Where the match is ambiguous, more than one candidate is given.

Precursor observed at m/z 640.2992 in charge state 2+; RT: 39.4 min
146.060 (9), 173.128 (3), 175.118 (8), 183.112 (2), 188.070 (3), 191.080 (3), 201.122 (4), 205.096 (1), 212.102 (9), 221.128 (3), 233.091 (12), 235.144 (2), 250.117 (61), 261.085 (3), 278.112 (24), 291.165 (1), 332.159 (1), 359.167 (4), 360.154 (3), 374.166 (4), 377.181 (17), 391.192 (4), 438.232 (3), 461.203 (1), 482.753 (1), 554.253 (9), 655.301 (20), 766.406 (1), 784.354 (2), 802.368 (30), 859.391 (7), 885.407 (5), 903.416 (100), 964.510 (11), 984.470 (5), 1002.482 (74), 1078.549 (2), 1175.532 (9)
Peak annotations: y1 +R at 175.118 | y3 +SE at 391.192 | y4 +Y at 554.253 | y5 +T at 655.301 | y6 +F at 802.368 | y7 +T at 903.416 | y8 +V at 1002.482 | b2 +NY at 278.112 | b3 +V at 377.181 | y3-NH3 at 374.166 | y6-H2O at 784.354 | y7-H2O at 885.407 | y8-H2O at 984.470 | b2-NH3 at 261.085 | b3-H2O at 359.167 | b3-NH3 at 360.154 | b4-NH3 at 461.203 | a2 at 250.117 | int. VT-CO at 173.128 | int. VT-H2O at 183.112 | int. VT at 201.122
Sequences that fit:
#1 NYVTFTYSER - confident
Modified residues: none
Formula: C58H82N14O19
Share of listed intensity explained: 83%
Bond coverage: 7 of 9
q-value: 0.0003
Protein: Vacuolar-sorting protein BRO1 (BRO1, F4HXZ1)
Location: 29-38
Species: Arabidopsis thaliana

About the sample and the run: Species sampled: Arabidopsis thaliana. The digestion used trypsin.